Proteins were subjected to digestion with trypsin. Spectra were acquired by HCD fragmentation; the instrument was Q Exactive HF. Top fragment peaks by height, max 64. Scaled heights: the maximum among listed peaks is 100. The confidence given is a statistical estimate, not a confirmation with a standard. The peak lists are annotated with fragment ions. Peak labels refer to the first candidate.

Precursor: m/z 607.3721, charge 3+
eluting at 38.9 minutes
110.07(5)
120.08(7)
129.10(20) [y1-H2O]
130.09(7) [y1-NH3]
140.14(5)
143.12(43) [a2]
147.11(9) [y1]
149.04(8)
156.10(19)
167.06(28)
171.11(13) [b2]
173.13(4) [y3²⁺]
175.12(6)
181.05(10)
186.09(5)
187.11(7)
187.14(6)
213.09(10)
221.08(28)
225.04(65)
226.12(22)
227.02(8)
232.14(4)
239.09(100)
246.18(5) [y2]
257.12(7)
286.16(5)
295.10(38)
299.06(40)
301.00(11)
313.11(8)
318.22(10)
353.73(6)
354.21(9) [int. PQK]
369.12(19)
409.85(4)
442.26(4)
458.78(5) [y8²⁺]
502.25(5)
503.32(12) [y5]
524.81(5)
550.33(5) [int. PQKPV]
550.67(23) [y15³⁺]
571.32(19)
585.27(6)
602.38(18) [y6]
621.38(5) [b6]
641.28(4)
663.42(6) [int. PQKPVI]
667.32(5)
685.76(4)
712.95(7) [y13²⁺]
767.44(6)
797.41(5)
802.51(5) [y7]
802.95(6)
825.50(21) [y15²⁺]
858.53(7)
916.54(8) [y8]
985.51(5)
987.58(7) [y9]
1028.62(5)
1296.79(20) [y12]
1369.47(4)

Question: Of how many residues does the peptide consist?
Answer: 17 residues long.

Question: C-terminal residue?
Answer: Lysine, symbol K.

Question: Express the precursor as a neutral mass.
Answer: 1819.094 Da, from (m/z − 1.00728) × 3.

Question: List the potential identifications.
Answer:
1. AVPQKPVIANK[+72.0211]VTGVVK - very likely